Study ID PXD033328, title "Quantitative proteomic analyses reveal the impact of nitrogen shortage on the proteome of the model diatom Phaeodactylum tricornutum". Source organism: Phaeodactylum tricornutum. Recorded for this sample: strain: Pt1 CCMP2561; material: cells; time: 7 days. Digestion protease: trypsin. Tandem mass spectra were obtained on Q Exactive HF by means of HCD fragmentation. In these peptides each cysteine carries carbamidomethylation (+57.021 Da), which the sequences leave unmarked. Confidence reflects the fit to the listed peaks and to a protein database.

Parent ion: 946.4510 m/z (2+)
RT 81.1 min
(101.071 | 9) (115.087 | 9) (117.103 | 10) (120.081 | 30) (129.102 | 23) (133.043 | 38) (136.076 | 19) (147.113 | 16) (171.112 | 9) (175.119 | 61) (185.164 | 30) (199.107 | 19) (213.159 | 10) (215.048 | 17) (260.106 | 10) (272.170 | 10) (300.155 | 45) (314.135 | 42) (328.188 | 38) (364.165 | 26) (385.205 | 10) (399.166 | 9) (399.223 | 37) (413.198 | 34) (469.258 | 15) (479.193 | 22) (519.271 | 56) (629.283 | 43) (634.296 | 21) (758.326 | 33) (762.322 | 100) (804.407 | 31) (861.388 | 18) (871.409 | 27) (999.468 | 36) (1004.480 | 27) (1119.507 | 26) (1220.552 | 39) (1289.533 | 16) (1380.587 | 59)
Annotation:
175.119: y1 +R
519.271: y4 +ACL
634.296: y5 +D
804.407: y7 +AV
1004.480: y9 +AE
1119.507: y10 +D
1220.552: y11 +T
1380.587: y12 +C
213.159: b2 +VL
328.188: b3 +D
399.223: b4 +A
185.164: a2
300.155: internal LDA
133.043: imm C(cam)
Rank 1: VLDALCTDAEAVDACLR
Confidence: 99%
Other possibilities: n/a
Formula: C77H130N22O29S2
Theoretical neutral mass: 1890.8815 Da
Mass error: +3.1 ppm
Bonds covered: 11 of 16
Organism: Phaeodactylum tricornutum
Measured neutral mass: 1890.887 Da
Stretches of unproven order: V1-L2, A9-E10, A11-V12, A14-L16
Another precursor seems to contribute: ACPTDVLEM[Oxidation]VPWDGCK, 2+, precursor 947.41. Ions: y1 147.113, y3 364.165, y4 479.193, y6 762.322, y7 861.388